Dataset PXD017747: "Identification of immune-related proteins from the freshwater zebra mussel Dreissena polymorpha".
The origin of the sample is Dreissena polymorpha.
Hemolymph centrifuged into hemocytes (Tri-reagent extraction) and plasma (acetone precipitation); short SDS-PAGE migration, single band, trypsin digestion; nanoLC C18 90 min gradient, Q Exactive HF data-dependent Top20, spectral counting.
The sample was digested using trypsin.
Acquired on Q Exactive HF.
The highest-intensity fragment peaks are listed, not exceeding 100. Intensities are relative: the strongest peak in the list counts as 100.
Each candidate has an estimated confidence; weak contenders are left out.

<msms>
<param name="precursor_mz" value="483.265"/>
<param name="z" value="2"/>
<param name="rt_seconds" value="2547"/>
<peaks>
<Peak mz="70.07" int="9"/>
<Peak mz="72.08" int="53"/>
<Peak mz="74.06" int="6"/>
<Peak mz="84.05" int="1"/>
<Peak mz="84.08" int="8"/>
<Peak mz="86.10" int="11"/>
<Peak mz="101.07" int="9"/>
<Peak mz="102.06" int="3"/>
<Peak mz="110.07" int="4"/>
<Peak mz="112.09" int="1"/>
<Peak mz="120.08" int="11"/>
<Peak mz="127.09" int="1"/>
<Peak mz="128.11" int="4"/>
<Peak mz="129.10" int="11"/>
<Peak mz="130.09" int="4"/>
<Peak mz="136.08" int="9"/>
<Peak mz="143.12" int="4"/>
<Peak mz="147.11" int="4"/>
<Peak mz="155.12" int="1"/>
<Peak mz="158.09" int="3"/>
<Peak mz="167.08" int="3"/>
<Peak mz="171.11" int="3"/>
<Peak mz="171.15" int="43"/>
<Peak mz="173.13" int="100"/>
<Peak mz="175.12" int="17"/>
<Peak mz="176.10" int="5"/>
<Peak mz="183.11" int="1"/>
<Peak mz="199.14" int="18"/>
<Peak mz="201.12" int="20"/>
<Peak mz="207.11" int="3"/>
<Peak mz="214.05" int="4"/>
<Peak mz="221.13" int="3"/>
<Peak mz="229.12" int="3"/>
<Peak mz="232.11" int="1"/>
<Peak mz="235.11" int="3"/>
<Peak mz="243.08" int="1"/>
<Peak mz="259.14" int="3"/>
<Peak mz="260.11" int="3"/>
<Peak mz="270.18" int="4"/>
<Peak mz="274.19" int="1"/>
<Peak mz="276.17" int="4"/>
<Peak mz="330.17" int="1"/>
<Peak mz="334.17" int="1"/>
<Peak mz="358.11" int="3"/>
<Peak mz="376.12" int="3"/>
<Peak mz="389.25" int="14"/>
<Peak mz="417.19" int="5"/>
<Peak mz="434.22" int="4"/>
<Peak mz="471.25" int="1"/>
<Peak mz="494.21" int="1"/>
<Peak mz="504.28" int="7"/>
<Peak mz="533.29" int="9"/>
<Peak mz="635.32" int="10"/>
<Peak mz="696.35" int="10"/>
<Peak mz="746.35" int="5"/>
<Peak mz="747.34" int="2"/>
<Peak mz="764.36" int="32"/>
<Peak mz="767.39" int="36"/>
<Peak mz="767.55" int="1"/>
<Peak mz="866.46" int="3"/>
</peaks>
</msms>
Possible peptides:
#1 VVAYVC[+57.0215]VR (prob. 99%)
Formula: C43H72N12O11S | Theoretical neutral mass: 964.5164 Da | Explained intensity: 40% | Bonds covered: 7 of 7 | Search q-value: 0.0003 | Source protein: VWFD domain-containing protein (DPMN_083580, A0A9D3YA56) | Residues: 244-251 | Protein's organism: Dreissena polymorpha | Precursor neutral mass: 964.515 Da | Residues the ladder does not order: none
Labelled peaks: imm(V) at 72.08, imm(R-NH3) at 112.09, imm(Y) at 136.08, y1-NH3 at 158.09, a2 at 171.15, y1 at 175.12, b2 at 199.14, b3 at 270.18, y2 at 274.19, int VAY at 334.17, y3-NH3 at 417.19, y3 at 434.22, int AYVC[+57.0215] at 494.21, y4 at 533.29, y5 at 696.35, y6 at 767.39, y7 at 866.46